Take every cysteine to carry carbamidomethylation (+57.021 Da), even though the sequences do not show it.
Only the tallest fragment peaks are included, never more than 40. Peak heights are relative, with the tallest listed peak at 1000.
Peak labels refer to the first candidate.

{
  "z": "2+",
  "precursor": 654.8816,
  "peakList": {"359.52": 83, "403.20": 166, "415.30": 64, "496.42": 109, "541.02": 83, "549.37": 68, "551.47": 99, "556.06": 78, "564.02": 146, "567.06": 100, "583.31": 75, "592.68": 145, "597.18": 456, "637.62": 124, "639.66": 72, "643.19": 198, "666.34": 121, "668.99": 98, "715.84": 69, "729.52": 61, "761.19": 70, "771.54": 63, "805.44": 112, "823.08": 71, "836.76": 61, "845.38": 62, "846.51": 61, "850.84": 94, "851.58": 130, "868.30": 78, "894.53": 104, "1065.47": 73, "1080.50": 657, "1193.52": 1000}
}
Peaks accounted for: y6 = 666.34 | y8 = 894.53 | y9 = 1080.50 | b5 = 643.19 | b7 = 868.30 | y9++ or b9++ = 541.02 | y10++ or b10++ = 597.18 | y10 or b10 = 1193.52
Candidate peptides:
1) DIWDIKPVILP 0.90
2) IDWDIKPVILP 0.10
The peaks leave doubt about the order of one residue pair.
Mods: none
Share of listed intensity explained: 53%
Cleavages seen: 4 of 10
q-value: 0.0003
Measured neutral mass: 1307.749 Da
Residues the ladder does not order: D1-I2, D4-I5, K6-P7, V8-P11

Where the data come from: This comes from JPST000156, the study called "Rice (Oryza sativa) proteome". The sample is from Oryza sativa. Experimental condition: material: undifferentiated cultured cells; extract: tryptic digest. Enzyme: trypsin. MS/MS acquired on LTQ Orbitrap. Fragment tolerance: 0.5 m/z.